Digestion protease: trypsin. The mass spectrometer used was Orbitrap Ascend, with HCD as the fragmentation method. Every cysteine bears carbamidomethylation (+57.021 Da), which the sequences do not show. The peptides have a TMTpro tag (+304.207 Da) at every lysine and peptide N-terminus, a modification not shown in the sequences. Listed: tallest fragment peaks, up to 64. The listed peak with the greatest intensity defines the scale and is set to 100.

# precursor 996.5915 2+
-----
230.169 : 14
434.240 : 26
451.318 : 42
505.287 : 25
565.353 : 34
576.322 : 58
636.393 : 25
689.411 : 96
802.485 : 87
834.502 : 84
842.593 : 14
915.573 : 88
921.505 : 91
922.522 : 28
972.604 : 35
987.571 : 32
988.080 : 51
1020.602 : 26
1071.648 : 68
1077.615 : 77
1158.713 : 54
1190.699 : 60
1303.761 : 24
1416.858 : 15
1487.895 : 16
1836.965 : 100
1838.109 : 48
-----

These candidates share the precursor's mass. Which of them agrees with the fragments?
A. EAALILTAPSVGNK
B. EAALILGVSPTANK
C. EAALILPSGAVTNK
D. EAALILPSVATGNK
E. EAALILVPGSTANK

Candidate B, EAALILGVSPTANK. How many b and y ions match? 11 for A, 16 for B, 11 for C, 11 for D and 12 for E.

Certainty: high
Peak annotations:
689.411,b(4)
915.573,b(6)
802.485,b(5)
834.502,y(5)
1077.615,y(8)
1071.648,b(8)
1190.699,y(9)
576.322,b(3)
1158.713,b(9)
988.080,precursor-NH3++
451.318,y(1)
972.604,b(7)
565.353,y(2)
987.571,precursor-H2O++
1020.602,y(7)
636.393,y(3)
505.287,b(2)
1303.761,y(10)
1487.895,y(12)
1416.858,y(11)